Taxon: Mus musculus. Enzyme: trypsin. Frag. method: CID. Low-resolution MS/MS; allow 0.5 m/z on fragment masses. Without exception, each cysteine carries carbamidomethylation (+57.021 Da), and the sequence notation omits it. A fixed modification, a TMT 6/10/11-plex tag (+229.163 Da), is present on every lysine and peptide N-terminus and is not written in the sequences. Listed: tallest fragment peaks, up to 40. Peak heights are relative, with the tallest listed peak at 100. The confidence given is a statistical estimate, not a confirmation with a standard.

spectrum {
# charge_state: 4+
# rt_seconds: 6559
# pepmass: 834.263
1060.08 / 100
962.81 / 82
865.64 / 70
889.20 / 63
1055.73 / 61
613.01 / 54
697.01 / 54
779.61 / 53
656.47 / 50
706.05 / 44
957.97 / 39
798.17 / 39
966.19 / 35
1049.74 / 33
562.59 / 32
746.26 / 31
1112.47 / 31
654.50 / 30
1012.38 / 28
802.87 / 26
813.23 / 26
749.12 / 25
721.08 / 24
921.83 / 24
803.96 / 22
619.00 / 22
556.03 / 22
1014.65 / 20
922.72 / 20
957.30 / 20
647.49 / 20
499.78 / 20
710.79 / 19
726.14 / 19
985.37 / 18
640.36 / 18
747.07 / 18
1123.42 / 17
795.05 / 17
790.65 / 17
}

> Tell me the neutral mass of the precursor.
In daltons, 3333.023, from (m/z − 1.00728) × 4.

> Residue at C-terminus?
K, that is, lysine.

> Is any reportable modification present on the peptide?
No.

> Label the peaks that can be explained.
562.59	y(6)++
619.00	y(7)++
654.50	y(8)++
802.87	y(11)++
889.20	y(13)++
962.81	y(14)++
1012.38	y(15)++
1055.73	y(16)++
1112.47	y(17)++
499.78	b(5)++
613.01	b(7)++
656.47	b(8)++
706.05	b(9)++
865.64	b(12)++
957.97	b(14)++
1049.74	b(16)++
779.61	b(10)++ or y(18)+++

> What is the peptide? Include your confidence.
SVKPQILSVFGDIALAIGGEFKK
Assignment confidence: 99%
Next best: none

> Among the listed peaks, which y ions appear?
y6, y7, y8, y11, y13, y14, y15, y16 and y17.

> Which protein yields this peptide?
Importin subunit beta-1 (Kpnb1, P70168), residues 708 to 730.